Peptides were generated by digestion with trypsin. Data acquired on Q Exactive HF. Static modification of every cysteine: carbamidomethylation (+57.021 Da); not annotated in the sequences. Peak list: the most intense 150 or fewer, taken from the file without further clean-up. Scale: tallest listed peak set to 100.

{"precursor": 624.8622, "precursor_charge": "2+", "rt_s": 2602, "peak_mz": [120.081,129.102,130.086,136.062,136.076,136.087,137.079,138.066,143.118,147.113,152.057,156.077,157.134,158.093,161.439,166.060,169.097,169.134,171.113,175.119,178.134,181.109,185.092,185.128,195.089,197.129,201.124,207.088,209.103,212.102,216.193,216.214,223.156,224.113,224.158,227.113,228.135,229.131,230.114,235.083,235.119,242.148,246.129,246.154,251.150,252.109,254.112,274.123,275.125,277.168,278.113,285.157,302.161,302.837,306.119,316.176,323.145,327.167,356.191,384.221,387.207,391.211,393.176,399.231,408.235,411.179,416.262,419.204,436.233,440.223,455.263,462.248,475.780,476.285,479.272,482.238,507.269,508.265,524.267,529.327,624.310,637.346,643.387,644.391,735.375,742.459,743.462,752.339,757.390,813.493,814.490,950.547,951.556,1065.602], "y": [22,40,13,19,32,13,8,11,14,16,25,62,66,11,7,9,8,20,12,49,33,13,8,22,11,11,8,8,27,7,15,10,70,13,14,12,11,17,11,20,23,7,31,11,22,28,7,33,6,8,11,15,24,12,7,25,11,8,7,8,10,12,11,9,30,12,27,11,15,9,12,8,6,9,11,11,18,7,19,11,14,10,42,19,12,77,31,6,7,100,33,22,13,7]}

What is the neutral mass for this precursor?
The calculation (m/z − 1.00728) × 2 returns 1247.710 Da.

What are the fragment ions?
813.493 is y8, 742.459 is y7, 157.134 is a2, 175.119 is y1, 643.387 is y6, 814.490 is y8 13C, 743.462 is y7 13C, 408.235 is b8-H2O++, 416.262 is y4, 950.547 is y9, 185.128 is b2, 644.391 is y6 13C, 507.269 is b5, 229.131 is y2-NH3, 285.157 is int. AVN, 436.233 is b4, 951.556 is y9 13C, 246.154 is y2, 158.093 is y1-NH3, 419.204 is b4-NH3, 479.272 is a5, 323.145 is int. NHA, 399.231 is y4-NH3, 384.221 is int. VNLG, 242.148 is int. GIA, 475.780 is y9++

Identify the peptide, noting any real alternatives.
ALNHAVNLGIAR
Match confidence: high

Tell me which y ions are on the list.
y1, y2, y4, y6, y7, y8 and y9.